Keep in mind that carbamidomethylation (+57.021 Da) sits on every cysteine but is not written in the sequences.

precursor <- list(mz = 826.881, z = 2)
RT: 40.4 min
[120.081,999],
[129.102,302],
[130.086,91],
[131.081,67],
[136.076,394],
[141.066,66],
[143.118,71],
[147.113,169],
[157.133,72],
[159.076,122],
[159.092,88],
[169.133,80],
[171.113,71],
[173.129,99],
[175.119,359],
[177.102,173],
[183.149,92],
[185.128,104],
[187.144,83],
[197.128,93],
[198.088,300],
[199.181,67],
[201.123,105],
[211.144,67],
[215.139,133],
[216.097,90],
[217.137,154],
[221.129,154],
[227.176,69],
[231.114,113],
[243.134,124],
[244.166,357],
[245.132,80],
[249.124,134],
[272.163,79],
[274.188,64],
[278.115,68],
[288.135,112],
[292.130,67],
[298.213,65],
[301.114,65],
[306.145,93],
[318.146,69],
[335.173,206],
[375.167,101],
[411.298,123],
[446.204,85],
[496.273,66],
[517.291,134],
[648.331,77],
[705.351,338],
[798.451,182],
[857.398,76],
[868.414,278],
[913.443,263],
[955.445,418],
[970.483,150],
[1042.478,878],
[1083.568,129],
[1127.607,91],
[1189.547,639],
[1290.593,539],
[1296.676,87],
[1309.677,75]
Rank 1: ASGFTFSSYGMGWVR (prob. 99%)
Backbone bonds with an ion: 12 of 14
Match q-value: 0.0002
Order not shown by the fragments: A1-S2, G12-W13
Fragment annotation:
120.081: imm. F
1042.478: y9
1189.547: y10
1290.593: y11
955.445: y8
136.076: imm. Y
175.119: y1
705.351: y6
198.088: b3-H2O
868.414: y7
221.129: int. FT-CO
249.124: int. FT
517.291: y4
159.076: b2
231.114: int. FT-H2O
288.135: int. GFT-H2O
306.145: int. GFT
216.097: b3
159.092: imm. W
446.204: b5-H2O
648.331: y5
131.081: a2
292.130: int. SGF
141.066: b2-H2O
274.188: y2

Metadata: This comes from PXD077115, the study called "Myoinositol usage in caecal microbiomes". The sample derives from Gallus gallus. Recorded for this sample: material: enrichment culture cell pellet from caecal digesta; treatment: 13C-labelled myo-inositol, 1 mM; dose: 1 mM; time: 8 hour incubation; medium: anaerobic minimal medium, 39 °C. Peptides were generated by digestion with trypsin. Instrument: Q Exactive HF (fragmentation by HCD).